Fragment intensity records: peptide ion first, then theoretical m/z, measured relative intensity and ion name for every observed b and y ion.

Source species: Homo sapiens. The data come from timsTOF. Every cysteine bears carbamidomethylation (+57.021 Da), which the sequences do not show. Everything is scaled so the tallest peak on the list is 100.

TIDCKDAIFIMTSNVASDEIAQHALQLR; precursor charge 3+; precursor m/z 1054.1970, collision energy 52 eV
330.166	79	b3
416.262	77	y3
468.772	100	y8^2
490.197	41	b4
529.346	68	y4
589.836	58	y10^2
600.383	26	y5
618.292	85	b5
690.865	43	y12^2
726.384	56	y13^2
733.319	51	b6
737.442	58	y6
804.356	17	b7
832.939	49	y15^2
855.415	40	b15^2
865.500	32	y7
876.455	44	y16^2
917.440	86	b8
926.979	47	y17^2
934.450	45	b17^2
936.537	8	y8
992.499	55	y18^2
1049.042	42	y19^2
1049.621	31	y9
1064.508	26	b9
1122.576	31	y20^2
1177.592	43	b10
1178.664	31	y10
1272.150	17	y23^2
1293.691	33	y11
1308.633	8	b11
1380.723	6	y12
1451.760	56	y13

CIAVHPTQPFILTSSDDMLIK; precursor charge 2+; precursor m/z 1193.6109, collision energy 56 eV
260.197	59	y2
345.159	90	b3
373.281	25	y3
444.228	28	b4
504.321	30	y4
581.286	36	b5
619.348	33	y5
779.387	8	b7
907.445	100	b8
1009.487	56	y9
1377.735	26	b12

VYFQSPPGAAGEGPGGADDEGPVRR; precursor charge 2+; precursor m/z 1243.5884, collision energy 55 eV
584.363	61	y5
625.298	76	b5
713.405	100	y6
943.459	47	y8
1658.745	36	b18

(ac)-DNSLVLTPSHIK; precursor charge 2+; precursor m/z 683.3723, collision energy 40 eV
260.197	28	y2
397.256	100	y3
571.272	55	b5
684.356	74	b6
969.489	37	b9
1094.657	59	y10

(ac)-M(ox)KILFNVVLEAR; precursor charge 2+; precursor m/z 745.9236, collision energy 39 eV
318.148	72	b2
431.232	54	b3
544.316	54	b4
691.385	65	b5
904.496	71	b7
947.531	100	y8
1060.615	30	y9
1173.699	8	y10
1245.691	23	b10

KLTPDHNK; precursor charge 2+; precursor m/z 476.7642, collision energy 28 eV
513.242	67	y4
555.314	47	b5
610.294	100	y5
692.373	61	b6
711.342	84	y6
806.416	26	b7
824.426	48	y7

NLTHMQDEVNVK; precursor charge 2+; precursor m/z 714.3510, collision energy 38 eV
329.182	79	b3
360.224	69	y3
459.293	50	y4
466.241	94	b4
703.362	44	y6
725.340	35	b6
962.461	100	y8
969.409	27	b8
1068.478	7	b9

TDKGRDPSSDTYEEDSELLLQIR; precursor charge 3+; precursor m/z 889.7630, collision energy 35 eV
288.203	34	y2
416.262	61	y3
558.299	30	b5
580.763	44	b11^2
642.430	6	y5
726.815	23	b13^2
755.514	53	y6
848.850	54	b15^2
884.556	27	y7
892.366	42	b16^2
971.588	16	y8
997.981	100	y17^2
1059.470	36	b10
1069.972	30	b19^2
1086.615	18	y9
1190.543	66	b21^2
1215.658	34	y10

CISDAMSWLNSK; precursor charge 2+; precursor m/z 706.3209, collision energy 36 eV
234.145	42	y2
274.122	53	b2
348.188	42	y3
361.154	36	b3
461.272	84	y4
476.181	56	b4
547.218	81	b5
647.351	52	y5
678.259	80	b6
734.383	100	y6
765.291	44	b7
865.424	66	y7
936.461	65	y8
951.370	55	b8
1051.488	49	y9
1138.520	96	y10
1251.604	50	y11

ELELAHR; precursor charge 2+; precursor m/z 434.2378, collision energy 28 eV
243.134	40	b2
312.178	41	y2
383.215	100	y3
496.299	86	y4
625.342	6	y5
693.357	18	b6
738.426	27	y6

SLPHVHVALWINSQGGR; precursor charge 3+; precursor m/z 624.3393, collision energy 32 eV
421.238	56	b8^2
435.235	18	b4
477.780	59	b9^2
504.252	42	y5
534.303	20	b5
570.819	29	b10^2
618.295	47	y6
669.357	25	y12^2
671.362	24	b6
731.379	100	y7
787.421	38	y14^2
835.947	35	y15^2
841.468	29	b8
917.459	37	y8
954.552	35	b9
1030.543	11	y9
1101.580	5	y10